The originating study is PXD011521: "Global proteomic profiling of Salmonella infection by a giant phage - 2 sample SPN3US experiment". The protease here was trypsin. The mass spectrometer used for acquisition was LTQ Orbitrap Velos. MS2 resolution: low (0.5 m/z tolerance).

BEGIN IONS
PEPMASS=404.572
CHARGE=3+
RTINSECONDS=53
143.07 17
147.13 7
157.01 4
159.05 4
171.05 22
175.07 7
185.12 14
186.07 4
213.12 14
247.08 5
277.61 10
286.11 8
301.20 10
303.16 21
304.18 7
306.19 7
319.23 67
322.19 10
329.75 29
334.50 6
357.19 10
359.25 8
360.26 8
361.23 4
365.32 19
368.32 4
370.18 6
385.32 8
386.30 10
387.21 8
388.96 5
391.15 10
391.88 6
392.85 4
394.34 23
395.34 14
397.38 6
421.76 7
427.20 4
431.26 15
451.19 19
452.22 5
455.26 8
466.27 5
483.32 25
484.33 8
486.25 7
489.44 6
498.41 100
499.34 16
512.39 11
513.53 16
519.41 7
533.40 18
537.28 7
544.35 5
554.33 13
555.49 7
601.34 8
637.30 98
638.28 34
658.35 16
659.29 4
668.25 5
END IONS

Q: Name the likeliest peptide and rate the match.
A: ANALLAGGLQGVK (confidence 99%)

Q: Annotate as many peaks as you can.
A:
y1: 147.13
b6(2+): 277.61
y6(2+): 301.20
y3: 303.16
b7(2+): 306.19
y7(2+): 329.75
y8(2+): 365.32
b4: 370.18
b9(2+): 391.15
y9(2+): 421.76
y4: 431.26
b5-NH3: 466.27
b5: 483.32
b5 M+1: 484.33
b12(2+): 533.40
y5: 544.35
b6: 554.33
y6: 601.34
y7: 658.35
y7 M+1: 659.29

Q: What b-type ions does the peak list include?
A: b4, b5, b6, b7, b9 and b12.